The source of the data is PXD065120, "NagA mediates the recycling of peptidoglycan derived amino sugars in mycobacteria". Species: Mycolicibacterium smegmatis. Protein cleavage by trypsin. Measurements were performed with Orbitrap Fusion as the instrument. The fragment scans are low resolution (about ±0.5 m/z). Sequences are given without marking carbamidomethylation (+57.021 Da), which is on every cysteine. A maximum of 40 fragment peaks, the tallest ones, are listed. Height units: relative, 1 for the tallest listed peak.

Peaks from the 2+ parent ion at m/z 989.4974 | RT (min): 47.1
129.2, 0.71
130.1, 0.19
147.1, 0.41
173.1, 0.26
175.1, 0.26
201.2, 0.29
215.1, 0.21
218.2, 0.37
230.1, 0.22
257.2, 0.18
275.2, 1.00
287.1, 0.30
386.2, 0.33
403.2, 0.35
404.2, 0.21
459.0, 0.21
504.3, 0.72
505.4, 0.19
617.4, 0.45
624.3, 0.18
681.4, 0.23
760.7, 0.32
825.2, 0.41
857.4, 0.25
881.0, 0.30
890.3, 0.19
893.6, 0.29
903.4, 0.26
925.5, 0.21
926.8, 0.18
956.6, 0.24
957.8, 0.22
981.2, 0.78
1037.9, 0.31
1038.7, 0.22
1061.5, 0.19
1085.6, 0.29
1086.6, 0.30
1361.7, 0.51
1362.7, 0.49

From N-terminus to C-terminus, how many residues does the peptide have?
17 residues.

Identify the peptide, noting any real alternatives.
SLEENQRVEFEITQGAK (prob. 99%)

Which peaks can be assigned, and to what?
147.1 (y1) | 218.2 (y2) | 275.2 (y3) | 403.2 (y4) | 504.3 (y5) | 617.4 (y6) | 893.6 (y8) | 760.7 (y13++) | 825.2 (y14++) | 201.2 (b2) | 857.4 (b7) | 956.6 (b8) | 1085.6 (b9) | 1361.7 (b11) | 681.4 (b11++) | 129.2 (y1-H2O) | 257.2 (y3-H2O) | 386.2 (y4-NH3) | 173.1 (a2) | 505.4 (y5 isotope) | 1362.7 (b11 isotope)

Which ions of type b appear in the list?
b2, b7, b8, b9 and b11.

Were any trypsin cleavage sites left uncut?
1 left uncut: after R7.

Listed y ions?
y1, y2, y3, y4, y5, y6, y8, y13 and y14.

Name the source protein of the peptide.
Probable cold shock protein A (MSMEG_0559, A0QPY2), residues 41 to 57.